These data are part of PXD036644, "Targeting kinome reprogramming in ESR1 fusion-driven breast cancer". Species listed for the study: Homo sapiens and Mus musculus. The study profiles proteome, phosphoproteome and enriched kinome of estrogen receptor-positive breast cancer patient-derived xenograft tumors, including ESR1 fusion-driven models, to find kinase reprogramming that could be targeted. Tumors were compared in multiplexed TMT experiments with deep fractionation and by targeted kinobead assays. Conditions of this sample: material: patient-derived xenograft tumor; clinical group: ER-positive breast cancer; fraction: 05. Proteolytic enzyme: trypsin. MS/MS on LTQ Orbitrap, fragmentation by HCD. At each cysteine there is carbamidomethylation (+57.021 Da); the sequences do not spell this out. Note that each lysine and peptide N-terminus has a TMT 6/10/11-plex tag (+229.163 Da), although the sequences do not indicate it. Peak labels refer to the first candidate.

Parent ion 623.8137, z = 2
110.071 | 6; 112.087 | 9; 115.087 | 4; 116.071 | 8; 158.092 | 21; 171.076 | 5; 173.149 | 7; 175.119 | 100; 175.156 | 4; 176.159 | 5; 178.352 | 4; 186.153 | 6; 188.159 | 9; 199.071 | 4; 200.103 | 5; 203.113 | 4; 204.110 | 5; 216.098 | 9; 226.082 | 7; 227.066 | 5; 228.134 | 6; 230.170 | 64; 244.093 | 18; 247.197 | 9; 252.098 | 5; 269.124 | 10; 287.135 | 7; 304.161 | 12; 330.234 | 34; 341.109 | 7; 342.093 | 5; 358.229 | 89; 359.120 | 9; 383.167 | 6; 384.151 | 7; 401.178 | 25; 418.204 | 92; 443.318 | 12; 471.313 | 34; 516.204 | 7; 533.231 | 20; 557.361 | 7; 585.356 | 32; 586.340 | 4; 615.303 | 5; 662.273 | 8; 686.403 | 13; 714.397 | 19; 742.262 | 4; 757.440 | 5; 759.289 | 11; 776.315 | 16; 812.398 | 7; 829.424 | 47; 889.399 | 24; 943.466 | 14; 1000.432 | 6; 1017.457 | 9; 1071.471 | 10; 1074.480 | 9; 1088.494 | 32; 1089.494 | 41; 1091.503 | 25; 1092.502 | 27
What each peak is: {"y_1 +R": 175.119, "y_2 +E": 304.161, "y_3 +N": 418.204, "y_4 +D": 533.231, "y_5 +E": 662.273, "y_6 +N": 776.315, "y_7 +I": 889.399, "b_1 +Q": 358.229, "b_2 +I": 471.313, "b_3 +N": 585.356, "b_4 +E": 714.397, "b_5 +D": 829.424, "b_6 +N": 943.466, "y_1-NH3": 158.092, "y_2-NH3": 287.135, "y_3-NH3": 401.178, "y_4-NH3": 516.204, "y_6-NH3": 759.289, "b_5-NH3": 812.398, "a_1": 330.234, "a_2": 443.318, "a_3": 557.361, "a_4": 686.403, "precursor-NH3++": 615.303, "internal NE-CO": 216.098, "internal NE-H2O": 226.082, "internal IN": 228.134, "internal NE": 244.093, "internal NED-H2O": 341.109, "internal NED": 359.120, "immonium R-NH3": 112.087, "cleaved tag": 230.170}
Match: QINEDNER
Confidence: 99%
Modifications: only the fixed ones; Chemical formula: C47[13C]4H84N15[15N]O20; Calculated mass: 1245.6152 Da; Precursor mass error: -1.9 ppm; Bond coverage: 7 of 7; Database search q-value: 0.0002; Observed mass: 1245.613 Da; Order not shown by the fragments: none